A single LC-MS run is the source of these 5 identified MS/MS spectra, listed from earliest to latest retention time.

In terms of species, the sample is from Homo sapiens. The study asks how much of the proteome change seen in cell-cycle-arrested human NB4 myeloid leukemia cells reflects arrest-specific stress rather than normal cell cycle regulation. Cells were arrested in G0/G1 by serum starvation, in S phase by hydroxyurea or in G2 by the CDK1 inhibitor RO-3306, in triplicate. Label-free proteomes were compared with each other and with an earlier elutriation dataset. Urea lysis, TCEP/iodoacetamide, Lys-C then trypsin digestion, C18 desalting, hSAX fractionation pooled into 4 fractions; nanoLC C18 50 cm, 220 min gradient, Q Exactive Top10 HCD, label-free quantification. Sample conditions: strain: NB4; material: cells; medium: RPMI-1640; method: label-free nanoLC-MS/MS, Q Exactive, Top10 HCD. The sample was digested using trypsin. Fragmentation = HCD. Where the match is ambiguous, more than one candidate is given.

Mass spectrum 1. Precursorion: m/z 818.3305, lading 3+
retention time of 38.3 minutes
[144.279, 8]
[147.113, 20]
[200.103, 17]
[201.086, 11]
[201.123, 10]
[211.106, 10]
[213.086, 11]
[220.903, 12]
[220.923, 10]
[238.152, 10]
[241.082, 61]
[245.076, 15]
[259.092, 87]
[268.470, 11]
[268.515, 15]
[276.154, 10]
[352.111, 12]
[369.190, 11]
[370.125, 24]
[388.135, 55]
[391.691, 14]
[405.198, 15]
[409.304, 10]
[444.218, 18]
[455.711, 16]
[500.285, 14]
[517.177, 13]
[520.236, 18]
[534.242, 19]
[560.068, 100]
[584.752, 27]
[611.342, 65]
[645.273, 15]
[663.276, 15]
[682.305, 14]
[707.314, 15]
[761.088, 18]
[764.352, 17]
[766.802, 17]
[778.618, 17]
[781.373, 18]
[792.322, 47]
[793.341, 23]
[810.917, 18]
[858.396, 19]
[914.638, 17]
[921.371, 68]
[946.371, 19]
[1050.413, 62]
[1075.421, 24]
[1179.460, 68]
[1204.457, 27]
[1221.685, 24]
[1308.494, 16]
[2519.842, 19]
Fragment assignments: 147.11 [y(1)], 276.15 [y(2)], 370.13 [int. EEE-H2O], 388.14 [int. EEE], 405.20 [y(3)], 517.18 [int. EEEE], 534.24 [y(4)], 645.27 [y(5)-H2O], 663.28 [y(5)], 766.80 [b(12) 2+], 792.32 [y(6)], 921.37 [y(7)], 946.37 [y(15) 2+], 1050.41 [y(8)], 1179.46 [y(9)], 1308.49 [y(10)]
Putative peptide: (ac)-M(ox)KDEPEVEEEEEEEEEEEK (confidence 85%)
Modified residues: acetylation on the N-terminus and oxidation on M1
Theoretical neutral mass: 2451.9483 Da
Precursor mass error: +8.7 ppm
Precursor neutral mass: 2451.970 Da

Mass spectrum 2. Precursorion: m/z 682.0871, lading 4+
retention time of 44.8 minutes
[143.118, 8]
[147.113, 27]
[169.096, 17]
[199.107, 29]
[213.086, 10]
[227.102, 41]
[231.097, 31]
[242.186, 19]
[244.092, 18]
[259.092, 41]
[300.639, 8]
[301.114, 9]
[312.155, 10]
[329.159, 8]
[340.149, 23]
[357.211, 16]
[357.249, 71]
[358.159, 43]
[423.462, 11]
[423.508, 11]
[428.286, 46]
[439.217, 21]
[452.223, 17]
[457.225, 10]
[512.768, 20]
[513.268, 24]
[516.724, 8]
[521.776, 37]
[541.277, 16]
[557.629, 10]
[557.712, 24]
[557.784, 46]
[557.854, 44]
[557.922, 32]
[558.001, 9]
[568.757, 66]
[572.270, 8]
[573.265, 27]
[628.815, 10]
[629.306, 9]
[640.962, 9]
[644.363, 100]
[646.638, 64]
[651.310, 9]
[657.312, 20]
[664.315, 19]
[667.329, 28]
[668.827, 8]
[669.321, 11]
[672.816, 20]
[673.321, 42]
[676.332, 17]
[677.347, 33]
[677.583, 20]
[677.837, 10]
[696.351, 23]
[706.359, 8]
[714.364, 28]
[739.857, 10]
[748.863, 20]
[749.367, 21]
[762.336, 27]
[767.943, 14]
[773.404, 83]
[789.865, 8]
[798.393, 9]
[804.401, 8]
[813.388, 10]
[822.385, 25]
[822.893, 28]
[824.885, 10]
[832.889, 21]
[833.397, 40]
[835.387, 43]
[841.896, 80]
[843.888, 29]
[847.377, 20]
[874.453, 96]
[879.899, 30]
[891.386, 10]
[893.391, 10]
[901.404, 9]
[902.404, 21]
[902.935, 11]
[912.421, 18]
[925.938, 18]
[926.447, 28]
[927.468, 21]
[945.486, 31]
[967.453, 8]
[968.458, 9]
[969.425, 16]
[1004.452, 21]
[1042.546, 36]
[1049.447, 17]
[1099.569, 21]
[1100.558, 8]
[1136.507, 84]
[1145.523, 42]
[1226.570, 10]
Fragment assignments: 147.11 [y(1)], 169.10 [int. PA], 199.11 [int. EP-CO], 227.10 [int. EP], 231.10 [a(2)], 242.19 [y(2)-H2O], 244.09 [int. NE], 259.09 [b(2)], 301.11 [int. NEG], 340.15 [b(3)-H2O], 357.21 [int. VKE], 357.25 [y(3)], 358.16 [b(3)], 428.29 [y(4)], 439.22 [b(4)-H2O], 457.23 [b(4)], 512.77 [y(10)-H2O 2+], 513.27 [y(10)-NH3 2+], 521.78 [y(10) 2+], 541.28 [y(11)-H2O 2+], 644.36 [y(6)], 651.31 [b(18) 3+], 669.32 [int. PKDEAQ], 677.58 [precursor-NH3 4+], 677.84 [precursor-NH3 4+ 13C], 696.35 [b(6)-H2O], 714.36 [b(6)], 739.86 [b(13)-H2O 2+], 748.86 [b(13) 2+], 749.37 [b(13) 2+ 13C], 773.40 [y(7)], 813.39 [b(14) 2+], 822.39 [b(23) 3+], 832.89 [b(15)-H2O 2+], 833.40 [b(15)-NH3 2+], 841.90 [b(15) 2+], 874.45 [y(8)], 925.94 [b(17) 2+], 926.45 [b(17) 2+ 13C], 927.47 [y(9)-H2O], 945.49 [y(9)], 967.45 [b(18)-H2O 2+], 1042.55 [y(10)], 1099.57 [y(11)]
Putative peptide: EEVVKEPKDEAQNEGPATESEAPLK with an M+1 precursor (confidence 90%)
Modified residues: none
Theoretical neutral mass: 2723.3137 Da
Precursor neutral mass: 2724.319 Da (M+1 peak)

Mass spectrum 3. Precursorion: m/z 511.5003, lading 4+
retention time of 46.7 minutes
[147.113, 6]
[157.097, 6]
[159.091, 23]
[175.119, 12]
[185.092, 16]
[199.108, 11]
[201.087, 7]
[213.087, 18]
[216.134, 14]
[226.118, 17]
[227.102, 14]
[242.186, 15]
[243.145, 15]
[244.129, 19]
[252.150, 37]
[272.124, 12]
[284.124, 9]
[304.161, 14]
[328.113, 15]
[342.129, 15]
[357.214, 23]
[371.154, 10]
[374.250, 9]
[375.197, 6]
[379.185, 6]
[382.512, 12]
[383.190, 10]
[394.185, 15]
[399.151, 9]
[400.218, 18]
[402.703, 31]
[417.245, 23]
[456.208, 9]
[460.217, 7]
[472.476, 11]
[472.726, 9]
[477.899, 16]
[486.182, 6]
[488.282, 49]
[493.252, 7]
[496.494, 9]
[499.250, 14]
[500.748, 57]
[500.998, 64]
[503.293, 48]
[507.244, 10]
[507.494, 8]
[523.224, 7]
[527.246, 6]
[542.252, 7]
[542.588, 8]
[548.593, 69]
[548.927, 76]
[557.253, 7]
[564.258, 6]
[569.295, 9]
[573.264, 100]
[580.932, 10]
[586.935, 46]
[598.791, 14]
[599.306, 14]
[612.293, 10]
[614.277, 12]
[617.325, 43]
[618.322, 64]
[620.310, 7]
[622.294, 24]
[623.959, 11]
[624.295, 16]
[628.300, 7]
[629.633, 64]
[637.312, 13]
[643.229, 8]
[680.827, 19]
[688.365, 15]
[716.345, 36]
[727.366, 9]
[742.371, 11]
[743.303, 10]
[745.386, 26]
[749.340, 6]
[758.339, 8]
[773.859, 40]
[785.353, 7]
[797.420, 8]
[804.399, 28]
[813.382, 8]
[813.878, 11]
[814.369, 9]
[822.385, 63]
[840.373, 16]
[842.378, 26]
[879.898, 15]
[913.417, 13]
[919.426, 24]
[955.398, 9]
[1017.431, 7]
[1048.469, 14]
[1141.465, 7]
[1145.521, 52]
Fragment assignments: 147.11 [y(1)], 157.10 [b(1)], 159.09 [imm. W], 185.09 [int. DP-CO], 199.11 [int. PE-CO], 213.09 [int. DP], 216.13 [int. SK], 227.10 [int. PE], 243.15 [y(4)-H2O 2+], 244.13 [int. KD], 252.15 [y(4) 2+], 284.12 [int. PDA], 328.11 [int. DPD], 342.13 [int. PED], 371.15 [int. PDAS], 374.25 [y(3)], 382.51 [y(9) 3+], 383.19 [b(3)-NH3], 399.15 [int. DPDA], 400.22 [b(3)], 402.70 [y(6) 2+], 456.21 [int. KDPD], 460.22 [y(7) 2+], 472.48 [y(16) 4+], 472.73 [y(16) 4+ 13C], 477.90 [y(12) 3+], 499.25 [int. PDASK], 503.29 [y(4)], 507.24 [precursor-NH3 4+], 507.49 [precursor-NH3 4+ 13C], 548.59 [y(14) 3+], 548.93 [y(14) 3+ 13C], 557.25 [b(14) 3+], 564.26 [y(9)-H2O 2+], 573.26 [y(9) 2+], 586.94 [y(15) 3+], 612.29 [b(5)], 618.32 [y(5)], 628.30 [y(10)-H2O 2+], 629.63 [y(16) 3+], 637.31 [y(10) 2+], 680.83 [y(11) 2+], 716.35 [y(12) 2+], 773.86 [y(13) 2+], 804.40 [y(6)], 813.38 [y(14)-H2O 2+], 813.88 [y(14)-NH3 2+], 822.39 [y(14) 2+], 879.90 [y(15) 2+], 913.42 [b(15) 2+], 919.43 [y(7)], 1048.47 [y(8)], 1145.52 [y(9)]
Putative peptide: (carb)-IKDPDASKPEDWDERAK (confidence 99%)
Modified residues: carbamylation on the N-terminus
Theoretical neutral mass: 2041.9705 Da
Precursor mass error: +0.8 ppm
Precursor neutral mass: 2041.972 Da

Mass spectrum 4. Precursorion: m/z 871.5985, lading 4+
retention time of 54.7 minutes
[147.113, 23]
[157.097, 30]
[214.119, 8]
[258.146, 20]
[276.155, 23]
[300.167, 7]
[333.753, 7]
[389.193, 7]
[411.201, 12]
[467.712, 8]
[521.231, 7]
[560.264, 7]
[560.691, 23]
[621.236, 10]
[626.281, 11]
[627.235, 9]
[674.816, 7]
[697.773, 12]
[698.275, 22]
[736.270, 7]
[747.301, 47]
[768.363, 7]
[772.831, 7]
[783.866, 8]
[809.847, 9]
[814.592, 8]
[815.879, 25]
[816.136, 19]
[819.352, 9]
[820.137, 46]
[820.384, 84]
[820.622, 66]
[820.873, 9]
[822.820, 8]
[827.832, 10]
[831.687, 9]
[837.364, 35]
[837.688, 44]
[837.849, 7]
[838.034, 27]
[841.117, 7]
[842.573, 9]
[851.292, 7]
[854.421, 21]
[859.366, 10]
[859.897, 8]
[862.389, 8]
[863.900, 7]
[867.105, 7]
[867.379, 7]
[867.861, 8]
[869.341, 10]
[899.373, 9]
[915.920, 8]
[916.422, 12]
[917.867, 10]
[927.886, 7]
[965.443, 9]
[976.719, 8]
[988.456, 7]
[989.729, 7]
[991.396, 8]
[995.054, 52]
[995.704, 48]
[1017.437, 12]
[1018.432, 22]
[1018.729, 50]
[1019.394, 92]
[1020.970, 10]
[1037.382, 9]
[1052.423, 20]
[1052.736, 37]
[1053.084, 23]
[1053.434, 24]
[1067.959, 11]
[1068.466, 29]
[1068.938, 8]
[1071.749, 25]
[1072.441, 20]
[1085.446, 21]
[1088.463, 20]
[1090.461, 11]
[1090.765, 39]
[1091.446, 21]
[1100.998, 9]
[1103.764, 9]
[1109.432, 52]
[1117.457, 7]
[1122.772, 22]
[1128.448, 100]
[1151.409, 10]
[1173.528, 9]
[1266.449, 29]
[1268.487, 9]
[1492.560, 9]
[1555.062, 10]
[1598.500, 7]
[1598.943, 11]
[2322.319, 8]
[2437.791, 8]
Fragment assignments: 147.11 [y(1)], 157.10 [b(2)], 214.12 [b(3)], 258.15 [y(2)-H2O], 276.16 [y(2)], 411.20 [b(6)-H2O], 621.24 [y(5)], 697.77 [y(11) 2+], 698.28 [y(11) 2+ 13C], 736.27 [y(6)], 747.30 [y(12) 2+], 851.29 [y(7)], 867.11 [precursor-NH3 4+], 869.34 [y(14) 2+], 995.05 [y(25) 3+], 1018.73 [y(26) 3+], 1037.38 [y(8)], 1052.42 [y(27) 3+], 1109.43 [y(30) 3+], 1128.45 [y(31) 3+], 1151.41 [y(9)], 1266.45 [y(10)]
Putative peptide: VGGGGTAGGDRWEGEDEDEDVKDNWDDDDDEK with an M+1 precursor (confidence 90%)
Modified residues: none
Theoretical neutral mass: 3481.3574 Da
Precursor neutral mass: 3482.365 Da (M+1 peak)

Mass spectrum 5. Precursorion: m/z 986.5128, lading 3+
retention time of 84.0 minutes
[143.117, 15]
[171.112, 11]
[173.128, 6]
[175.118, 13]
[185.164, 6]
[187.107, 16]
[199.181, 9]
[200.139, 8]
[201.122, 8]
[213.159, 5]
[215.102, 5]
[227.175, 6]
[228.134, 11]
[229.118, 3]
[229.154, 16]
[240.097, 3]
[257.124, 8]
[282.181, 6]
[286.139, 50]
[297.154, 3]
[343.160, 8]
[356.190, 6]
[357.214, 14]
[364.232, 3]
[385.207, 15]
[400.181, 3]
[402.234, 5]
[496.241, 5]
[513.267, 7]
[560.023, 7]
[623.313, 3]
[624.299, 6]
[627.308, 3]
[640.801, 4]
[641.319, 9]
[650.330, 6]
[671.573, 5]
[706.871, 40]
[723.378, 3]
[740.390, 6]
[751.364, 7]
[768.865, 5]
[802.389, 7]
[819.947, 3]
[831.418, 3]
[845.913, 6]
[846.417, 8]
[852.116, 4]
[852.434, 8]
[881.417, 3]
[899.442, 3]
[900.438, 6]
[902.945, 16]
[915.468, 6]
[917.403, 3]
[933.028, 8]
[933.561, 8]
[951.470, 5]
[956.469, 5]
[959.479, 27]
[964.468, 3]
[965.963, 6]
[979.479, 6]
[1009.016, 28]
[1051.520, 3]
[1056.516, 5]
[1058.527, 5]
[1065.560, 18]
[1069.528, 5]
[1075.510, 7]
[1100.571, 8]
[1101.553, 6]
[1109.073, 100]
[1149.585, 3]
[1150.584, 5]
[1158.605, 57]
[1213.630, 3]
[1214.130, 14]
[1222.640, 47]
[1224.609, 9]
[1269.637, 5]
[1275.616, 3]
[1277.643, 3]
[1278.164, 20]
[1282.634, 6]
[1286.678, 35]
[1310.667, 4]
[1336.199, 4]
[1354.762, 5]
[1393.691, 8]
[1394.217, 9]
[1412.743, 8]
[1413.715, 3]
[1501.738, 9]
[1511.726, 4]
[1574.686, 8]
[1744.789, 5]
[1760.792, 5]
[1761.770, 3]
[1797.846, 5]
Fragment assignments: 143.12 [a(2)], 171.11 [b(2)], 173.13 [int. SL-CO], 175.12 [y(1)], 185.16 [int. LV-CO], 187.11 [int. VS], 200.14 [int. VQ-CO], 201.12 [int. SL], 213.16 [int. LV], 215.10 [int. DV], 228.13 [int. VQ], 229.12 [int. ID], 257.12 [int. QQ], 286.14 [b(3)], 343.16 [int. DVQ], 356.19 [int. VQQ], 357.21 [a(4)], 385.21 [b(4)], 496.24 [b(5)-NH3], 513.27 [b(5)], 623.31 [b(6)-H2O], 624.30 [b(6)-NH3], 641.32 [b(6)], 650.33 [y(10) 2+], 706.87 [y(11) 2+], 740.39 [b(7)], 831.42 [y(6)], 845.91 [y(13) 2+], 846.42 [y(13) 2+ 13C], 902.95 [y(14) 2+], 959.48 [y(15) 2+], 1009.02 [y(16) 2+], 1065.56 [y(17) 2+], 1100.57 [y(18)-NH3 2+], 1101.55 [y(8)], 1109.07 [y(18) 2+], 1149.59 [y(19)-H2O 2+], 1158.61 [y(19) 2+], 1213.63 [y(20)-H2O 2+], 1214.13 [y(20)-NH3 2+], 1222.64 [y(20) 2+], 1277.64 [y(21)-H2O 2+], 1278.16 [y(21)-NH3 2+], 1282.63 [y(10)-NH3], 1286.68 [y(21) 2+], 1336.20 [y(22) 2+], 1412.74 [y(11)]
Putative peptide: GIDVQQVSLVINYDLPTNRENYIHR with an M+1 precursor (confidence 90%)
Modified residues: none
Theoretical neutral mass: 2955.5203 Da
Precursor neutral mass: 2956.517 Da (M+1 peak)